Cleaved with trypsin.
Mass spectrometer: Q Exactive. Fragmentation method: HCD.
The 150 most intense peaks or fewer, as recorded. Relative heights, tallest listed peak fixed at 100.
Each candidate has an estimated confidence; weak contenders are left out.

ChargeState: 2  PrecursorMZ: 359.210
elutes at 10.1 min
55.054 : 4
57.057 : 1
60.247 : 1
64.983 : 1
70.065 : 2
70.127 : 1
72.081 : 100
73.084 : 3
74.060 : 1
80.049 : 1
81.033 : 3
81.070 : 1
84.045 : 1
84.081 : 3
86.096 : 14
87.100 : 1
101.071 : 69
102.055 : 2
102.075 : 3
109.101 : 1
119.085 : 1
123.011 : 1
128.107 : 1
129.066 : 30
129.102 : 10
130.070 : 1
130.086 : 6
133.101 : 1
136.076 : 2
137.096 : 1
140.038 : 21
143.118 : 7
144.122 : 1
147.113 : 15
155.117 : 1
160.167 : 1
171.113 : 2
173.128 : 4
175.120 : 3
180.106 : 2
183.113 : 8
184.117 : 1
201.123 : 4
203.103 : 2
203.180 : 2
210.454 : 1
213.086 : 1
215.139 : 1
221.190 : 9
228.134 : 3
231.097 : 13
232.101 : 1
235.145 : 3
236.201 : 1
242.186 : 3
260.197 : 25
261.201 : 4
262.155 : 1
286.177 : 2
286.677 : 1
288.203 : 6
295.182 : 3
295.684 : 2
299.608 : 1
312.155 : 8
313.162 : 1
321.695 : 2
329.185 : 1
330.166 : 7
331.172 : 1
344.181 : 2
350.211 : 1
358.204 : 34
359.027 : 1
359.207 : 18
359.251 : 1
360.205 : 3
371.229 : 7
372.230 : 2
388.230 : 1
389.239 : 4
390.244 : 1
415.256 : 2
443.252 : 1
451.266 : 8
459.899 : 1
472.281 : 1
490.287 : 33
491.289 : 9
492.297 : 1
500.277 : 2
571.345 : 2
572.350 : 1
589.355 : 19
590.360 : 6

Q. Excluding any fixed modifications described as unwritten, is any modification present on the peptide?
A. No reportable modification.

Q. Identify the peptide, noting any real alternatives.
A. {"GAVTEIK": "99%"}

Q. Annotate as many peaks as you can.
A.
imm(V) 72.081
a(2) 101.071
y(4) 490.287
b(2) 129.066
y(2) 260.197
y(5) 589.355
y(1) 147.113
imm(L/I) 86.096
int TE 231.097
y(1)-H2O 129.102
y(4) iso1 491.289
int VTE-H2O 312.155
int VT-H2O 183.113
int VTE 330.166
int AV-CO 143.118
y(3)-H2O 371.229
y(1)-NH3 130.086
y(5) iso1 590.360
int VT 201.123
y(3) 389.239
y(2) iso1 261.201
int VT-CO 173.128
imm(K-NH3) 84.081
imm(V) iso1 73.084
a(2) iso1 102.075
b(3) 228.134
y(2)-H2O 242.186
y(5)^2 295.182
y(6)-H2O^2 321.695
int AV 171.113
int TEI 344.181
imm(E) 102.055
int TE-CO 203.103
y(3)-H2O iso1 372.230
y(5)^2 iso1 295.684
y(5)-H2O 571.345
y(5)-H2O^2 286.177
int TE iso1 232.101
imm(T) 74.060
y(3) iso1 390.244
y(4)-H2O 472.281
y(5)-H2O iso1 572.350
int TE-H2O 213.086
int VTEI 443.252
int VTE iso1 331.172
y(4) iso2 492.297
b(2) iso1 130.070
b(4) 329.185
int VT-H2O iso1 184.117
imm(E-H2O) 84.045
int AV-CO iso1 144.122
imm(L/I) iso1 87.100
y(5)-H2O^2 iso1 286.677